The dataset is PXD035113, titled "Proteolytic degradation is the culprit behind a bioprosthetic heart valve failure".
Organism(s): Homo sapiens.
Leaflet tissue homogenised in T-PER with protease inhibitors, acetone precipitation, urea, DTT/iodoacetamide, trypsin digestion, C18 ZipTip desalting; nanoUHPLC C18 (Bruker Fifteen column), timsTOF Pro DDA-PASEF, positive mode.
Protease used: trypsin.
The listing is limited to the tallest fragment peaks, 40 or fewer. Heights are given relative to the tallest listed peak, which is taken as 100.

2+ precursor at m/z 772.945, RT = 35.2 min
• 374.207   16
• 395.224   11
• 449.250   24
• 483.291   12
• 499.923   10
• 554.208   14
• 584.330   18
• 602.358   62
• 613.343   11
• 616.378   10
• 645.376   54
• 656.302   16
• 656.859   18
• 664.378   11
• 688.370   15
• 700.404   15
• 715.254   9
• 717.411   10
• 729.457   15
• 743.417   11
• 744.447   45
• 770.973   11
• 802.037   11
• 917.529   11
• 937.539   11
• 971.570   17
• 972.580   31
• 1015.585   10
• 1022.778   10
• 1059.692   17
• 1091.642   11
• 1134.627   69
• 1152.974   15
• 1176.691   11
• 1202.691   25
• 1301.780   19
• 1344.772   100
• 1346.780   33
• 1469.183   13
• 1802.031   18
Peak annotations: 374.207: internal PIY; 449.250: y3; 645.376: y5; 664.378: y11-NH3 2+; 688.370: b6; 700.404: internal PIYNLV; 744.447: y6; 971.570: y8; 1134.627: y9; 1344.772: y11
Best hit: LSPIYNLVPVK(carb)MK
Est. probability: 65%
Not ruled out: LSPIYNLVPVKMK(carb) 25%
Organism: Homo sapiens